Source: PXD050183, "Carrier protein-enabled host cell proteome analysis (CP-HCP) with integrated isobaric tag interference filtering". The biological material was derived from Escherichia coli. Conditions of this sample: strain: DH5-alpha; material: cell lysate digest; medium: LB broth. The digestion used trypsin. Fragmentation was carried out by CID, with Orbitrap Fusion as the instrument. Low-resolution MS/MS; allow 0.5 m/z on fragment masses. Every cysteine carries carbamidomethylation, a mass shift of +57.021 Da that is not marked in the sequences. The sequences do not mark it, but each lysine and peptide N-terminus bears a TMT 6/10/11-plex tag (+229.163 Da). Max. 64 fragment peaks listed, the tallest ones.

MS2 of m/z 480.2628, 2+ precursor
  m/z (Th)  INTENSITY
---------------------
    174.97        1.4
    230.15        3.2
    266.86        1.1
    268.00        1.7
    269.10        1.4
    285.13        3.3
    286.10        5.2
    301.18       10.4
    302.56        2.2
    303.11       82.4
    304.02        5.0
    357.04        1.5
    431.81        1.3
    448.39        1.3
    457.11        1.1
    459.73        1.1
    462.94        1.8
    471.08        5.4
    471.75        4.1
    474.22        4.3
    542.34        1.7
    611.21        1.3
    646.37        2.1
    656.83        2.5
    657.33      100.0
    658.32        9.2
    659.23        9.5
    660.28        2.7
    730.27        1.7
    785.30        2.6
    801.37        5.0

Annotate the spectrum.
- 285.13: y2-H2O
- 286.10: y2-NH3
- 301.18: b1
- 303.11: y2
- 657.33: b5
- 658.32: b5 isotope
- 659.23: y6
- 660.28: y6 isotope
- 785.30: b6

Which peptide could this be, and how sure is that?
APGSDQR, probability 0.90